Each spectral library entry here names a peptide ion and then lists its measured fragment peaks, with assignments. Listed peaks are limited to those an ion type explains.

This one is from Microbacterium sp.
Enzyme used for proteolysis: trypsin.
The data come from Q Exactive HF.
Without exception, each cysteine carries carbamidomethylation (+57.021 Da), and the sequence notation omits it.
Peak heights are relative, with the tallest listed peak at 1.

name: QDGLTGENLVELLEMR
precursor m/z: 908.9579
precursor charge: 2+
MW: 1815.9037
143.118   0.129 GL-CO internal
158.093   0.129 y1-NH3
159.075   0.109 TG internal
171.113   0.144 GL internal
175.119   0.705 y1
197.129   0.372 LT-H2O internal
215.139   0.111 LT internal
226.081   0.233 b2-H2O
227.066   0.311 b2-NH3
244.092   0.834 b2
283.105   0.105 b3-H2O
284.088   0.099 b3-NH3
286.141   0.097 DGL internal
288.121   0.109 TGE internal
301.114   1.000 b3
306.159   0.928 y2
386.203   0.330 a4
396.187   0.253 b4-H2O
397.172   0.101 b4-NH3
402.163   0.144 TGEN internal
414.199   0.307 b4
435.203   0.546 y3
497.237   0.161 b5-H2O
498.222   0.427 b5-NH3
548.285   0.364 y4
661.367   0.546 y5
790.411   0.893 y6
889.479   0.606 y7
911.406   0.131 b9-NH3
1002.552   0.173 y8
1116.609   0.509 y9
1245.666   0.117 y10
1302.682   0.721 y11
1403.714   0.714 y12
Match probability: 99%

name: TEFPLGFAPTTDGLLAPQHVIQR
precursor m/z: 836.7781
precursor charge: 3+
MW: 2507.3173
175.119   0.251 y1
183.149   0.463 PL-CO internal
185.129   0.061 LA internal
203.103   0.417 a2
211.145   0.161 PL internal
217.134   0.068 FP-CO internal
231.098   1.000 b2
245.128   0.072 FP internal
268.167   0.210 PLG internal
303.178   0.050 y2
318.181   0.046 y5-NH3++
378.167   0.088 b3
415.182   0.054 PTTD internal
415.236   0.048 FPLG internal
416.260   0.198 y3
486.273   0.089 PLGFA internal
515.329   0.047 y4
652.389   0.082 y5
877.502   0.953 y7
948.533   0.462 y8
1061.620   0.244 y9
1231.728   0.184 y11
1645.883   0.139 y15
Match probability: 99%

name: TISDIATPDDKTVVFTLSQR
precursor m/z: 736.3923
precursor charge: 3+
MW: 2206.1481
173.092   0.018 AT internal
173.128   0.015 IS-CO internal
175.119   0.079 y1
187.144   1.000 a2
201.124   0.019 IS internal
215.139   0.215 b2
229.117   0.013 DI internal
244.130   0.016 DK internal
302.169   0.020 b3
303.177   0.016 y2
316.150   0.084 ISD internal
328.114   0.025 PDD internal
387.188   0.020 SDIA internal
390.210   0.069 y3
399.186   0.047 b4-H2O
417.196   0.099 b4
456.210   0.063 PDDK internal
503.296   0.056 y4
512.271   0.013 b5-H2O
530.280   0.014 b5
557.256   0.024 PDDKT internal
604.344   0.129 y5
751.411   0.180 y6
753.397   0.015 y13++
850.476   0.134 y7
949.553   0.063 y8
1050.589   0.098 y9
1178.685   0.018 y10
1505.806   0.114 y13
Match probability: 99%